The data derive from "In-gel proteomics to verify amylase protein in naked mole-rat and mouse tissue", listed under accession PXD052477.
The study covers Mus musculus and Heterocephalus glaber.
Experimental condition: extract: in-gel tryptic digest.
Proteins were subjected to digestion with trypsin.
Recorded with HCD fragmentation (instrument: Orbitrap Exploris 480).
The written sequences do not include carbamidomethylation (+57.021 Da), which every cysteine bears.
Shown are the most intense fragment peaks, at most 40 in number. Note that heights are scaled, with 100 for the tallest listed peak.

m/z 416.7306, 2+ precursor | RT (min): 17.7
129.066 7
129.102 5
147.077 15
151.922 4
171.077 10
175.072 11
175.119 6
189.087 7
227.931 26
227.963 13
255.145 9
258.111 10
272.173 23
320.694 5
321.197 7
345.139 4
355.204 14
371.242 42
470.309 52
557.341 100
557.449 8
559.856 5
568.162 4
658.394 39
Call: SSTSVVPR
Posterior probability: 0.99
Modifications: none
Error: +1.9 ppm
Explained intensity: 78%
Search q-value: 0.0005
Protein: Electron transfer flavoprotein-ubiquinone oxidoreductase (Etfdh, A0AAX6QA98)
Cleavage: one end was not made by the enzyme
Order not fixed by the main ion series: none
Fragment matches:
557.341	y5
470.309	y4
371.242	y3
658.394	y6
272.173	y2
147.077	a2
175.072	b2
258.111	b3-H2O
171.077	internal ST-H2O
255.145	y2-NH3
189.087	internal ST
175.119	y1
320.694	y6-H2O²⁺
345.139	b4-H2O